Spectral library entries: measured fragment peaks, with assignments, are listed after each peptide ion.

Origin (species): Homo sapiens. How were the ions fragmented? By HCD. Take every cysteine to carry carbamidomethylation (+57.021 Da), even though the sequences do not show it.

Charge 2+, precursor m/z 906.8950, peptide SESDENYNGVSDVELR
129.102 20
130.086 9
136.075 14 imm. Y
143.117 8
147.112 19
171.076 5
171.113 5
175.118 30 y1
189.087 29 a2
199.072 8 b2-18
203.066 15 int(SD)
216.098 13 int(EN-28)
217.082 52 b2
226.155 10
244.092 5 int(EN)
244.165 25
245.076 5 int(DE)
262.139 10
288.203 38 y2
300.117 8
314.097 11 int(ESD-18)
332.107 14 int(ESD)
401.129 9 b4-18
417.243 23 y3
419.141 10 b4
446.153 9 int(SDEN)
446.223 37
487.263 5
495.201 12
516.312 34 y4
523.194 25
530.170 9 b5-18
548.180 5 b5
580.217 37
631.342 19 y5
665.302 8
693.301 16
694.303 19
714.338 9
718.371 85 y6
779.339 5
817.436 19 y7
821.362 26
857.940 5
874.471 65 y8
874.885 16
926.425 15
927.422 18
971.475 18 y9-17
974.511 12
988.502 100 y9
991.426 11
1037.455 10
1058.987 5
1092.527 17
1134.538 9 y10-17
1151.566 59 y10
1219.521 10
1248.594 9 y11-17
1265.607 37 y11
1359.711 19
1360.698 12
1377.632 5 y12-17
1596.720 11 y14
How sure: highly likely, 90%
Other candidates: SEDSENYNGVSDVELR (less likely, 10%)

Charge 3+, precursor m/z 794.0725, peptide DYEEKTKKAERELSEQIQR
101.071 5 imm. Q
110.071 13
120.080 23
129.102 49
130.049 6
136.076 19 imm. Y
137.116 60
147.076 12
173.128 7
175.118 25 y1
226.118 6
240.134 18
242.158 6
251.102 67 a2
259.091 12 int(EE)
279.096 36 b2
316.186 10
408.137 24 b3
537.184 6 b4
544.320 16 y4
579.814 18 y9^2
615.354 20
615.680 15
652.690 12
658.364 24 y16^3
679.847 20 y11^2
691.666 6
691.916 5
695.371 20
697.425 5
701.378 23 y17^3
701.708 41 y17^3 isotope
721.186 5
725.692 16
725.947 14
743.901 42 y12^2
744.031 5
747.449 20
749.733 5
750.406 11
750.708 12
751.704 12
751.952 33
752.201 30
755.731 100 y18^3
782.385 5
788.071 52 p-18^3
788.399 89 p-17^3
807.943 28 y13^2
850.467 12
858.473 89 y14^2
878.190 7
884.190 11
915.892 6
921.885 17
922.521 52 y15^2
927.914 5
946.021 18
987.033 37 y16^2
1039.515 5 b17^2
1051.555 26 y17^2
1052.063 40 y17^2 isotope
1103.550 10 b18^2
1151.551 6
How sure: almost certain, 99%

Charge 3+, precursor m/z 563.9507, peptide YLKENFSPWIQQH
110.072 24 imm. H
119.049 8
120.081 71 imm. F
125.071 20
129.102 27
130.065 8
136.076 100 imm. Y
156.077 48 y1
159.092 21 imm. W
175.119 5
221.104 6
239.114 15
242.150 13 int(IQ)
248.114 11
249.099 15
249.160 84 a2
256.144 41
257.124 12 int(QQ)
258.147 8 int(KE)
266.125 15 y2-18
267.108 29 y2-17
272.173 52
273.181 6
277.155 18 b2
284.139 87 y2
300.171 6 int(WI)
370.208 12 int(IQQ)
375.695 6
384.208 13
394.183 26 y3-18
395.167 42 y3-17
397.225 15 int(PWI)
404.709 29 y6^2
410.207 5
412.194 15 y3
428.230 8 int(WIQ)
474.226 5
491.259 12
502.230 9
508.255 6 y4-17
519.255 10 int(KENF)
525.279 61 y4
542.312 6
556.288 6 int(WIQQ)
561.268 8
571.247 7
577.279 5
578.297 7
588.274 7
589.264 14
606.286 17
635.323 5
636.322 7
648.335 12 b5
649.348 6
653.342 13 int(PWIQQ)
674.339 7
684.338 6
711.357 28 y5
770.417 6
778.387 5
791.393 5
795.406 16 b6
808.410 43 y6
How sure: almost certain, 99%

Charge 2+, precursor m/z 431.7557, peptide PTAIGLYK
120.081 6
129.103 30 y1-18
130.087 20 y1-17
136.076 30 imm. Y
145.098 3 int(TA-28)
147.113 21 y1
157.134 3 int(AI-28)
167.056 6
169.053 3
171.099 2
171.113 53 a2
173.092 3 int(TA)
181.097 20 b2-18
185.129 3 int(AI)
199.108 25 b2
208.954 15
210.951 10
242.151 16 a3
252.135 18 b3-18
270.145 13 b3
284.010 7
284.197 7 int(IGL)
289.991 7
292.166 10 y2-18
298.013 2
310.177 55 y2
312.942 8
320.919 3
325.187 10
327.168 3
327.239 8
328.972 2
330.953 20
340.948 7
343.198 15 int(TAIG)
353.182 8
355.234 20 a4
359.029 7
360.031 10
361.027 58
375.022 17
383.230 2 b4
403.028 6
405.214 6
412.254 6 a5
419.262 3
422.241 8 b5-18
423.260 10 y3
428.288 6
438.271 8
440.251 11 b5
456.282 7
480.283 49 y4
488.248 2
506.263 2
518.298 3
525.343 10 a6
535.326 3 b6-18
553.336 8 b6
593.368 27 y5
664.404 78 y6
747.439 7 y7-18
765.451 100 y7
775.434 8
How sure: almost certain, 99%

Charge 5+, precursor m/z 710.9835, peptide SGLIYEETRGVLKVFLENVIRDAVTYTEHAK
101.072 8
102.055 13 imm. E
110.072 71 imm. H
117.066 10 a2
120.081 84 imm. F
129.102 100 y1-18
130.086 10 y1-17
133.086 7
136.076 87 imm. Y
143.118 15
145.061 12 b2
147.113 12 y1
173.128 10
175.119 9
177.101 12
178.053 8
199.180 22
201.124 17 y2-17
205.097 8
209.104 14 int(HA)
210.025 11
213.123 15
215.140 10
218.150 17 y2
219.150 9 int(VF-28)
232.140 16
233.165 7
247.143 8 int(VF)
249.160 20 int(IY-28)
258.145 58 b3
265.117 9 int(TY)
268.130 17
277.154 8 int(IY)
286.139 7 int(DAV)
293.113 9 int(YE)
355.209 24 y3
381.218 9
579.320 10
585.301 21 y5
588.320 10
588.823 11
676.846 9
702.359 8 y12^2
748.359 14 y6
795.921 9
796.167 11
796.424 14
808.925 16 y14^2
824.441 7
824.689 7
835.389 10
849.408 23 y7
873.444 26 y15^2
913.510 10
920.474 10
929.983 21 y16^2
930.482 26 y16^2 isotope
948.482 27 y8
1003.521 32 y17^2
1053.060 19 y18^2
1060.897 9 y27^3
1061.232 21 y27^3 isotope
1076.572 13
1117.609 9
How sure: almost certain, 99%